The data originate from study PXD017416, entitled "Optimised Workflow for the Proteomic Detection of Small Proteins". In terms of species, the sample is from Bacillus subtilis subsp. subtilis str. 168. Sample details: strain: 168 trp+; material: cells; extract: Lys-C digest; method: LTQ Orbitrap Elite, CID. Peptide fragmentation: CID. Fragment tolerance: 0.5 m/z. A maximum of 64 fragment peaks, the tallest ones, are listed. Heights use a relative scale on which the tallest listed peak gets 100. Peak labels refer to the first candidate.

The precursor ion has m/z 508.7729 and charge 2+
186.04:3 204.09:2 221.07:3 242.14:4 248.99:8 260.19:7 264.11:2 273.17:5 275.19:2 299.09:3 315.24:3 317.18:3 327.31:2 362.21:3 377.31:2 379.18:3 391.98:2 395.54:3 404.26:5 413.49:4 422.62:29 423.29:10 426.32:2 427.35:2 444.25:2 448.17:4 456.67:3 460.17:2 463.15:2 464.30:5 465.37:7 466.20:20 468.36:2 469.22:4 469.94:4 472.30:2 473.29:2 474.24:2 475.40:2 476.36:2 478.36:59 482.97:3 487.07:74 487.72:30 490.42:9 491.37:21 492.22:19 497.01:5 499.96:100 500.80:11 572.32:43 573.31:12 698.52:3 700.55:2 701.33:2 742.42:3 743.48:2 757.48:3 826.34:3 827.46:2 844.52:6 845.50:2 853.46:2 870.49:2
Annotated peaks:
275.19,y3
475.40,y5
572.32,y6
700.55,y7
757.48,y8
844.52,y9
422.62,y9^2
260.19,b2
317.18,b3
742.42,b7
870.49,b9
242.14,b2-H2O
299.09,b3-H2O
853.46,b9-NH3
499.96,parent-H2O^2
573.31,y6 M+1
845.50,y9 M+1
Peptide call: [Carbamyl]-ESGKPSLGAK
P(correct): 0.85
Explained intensity: 38% | Bond coverage: 7 of 9 | Protein: Uncharacterized protein YvlB (yvlB, O34628) | Protein positions: 60-69 | Observed mass: 1015.531 Da | Residues whose order the peaks leave open: S6-L7, G8-A9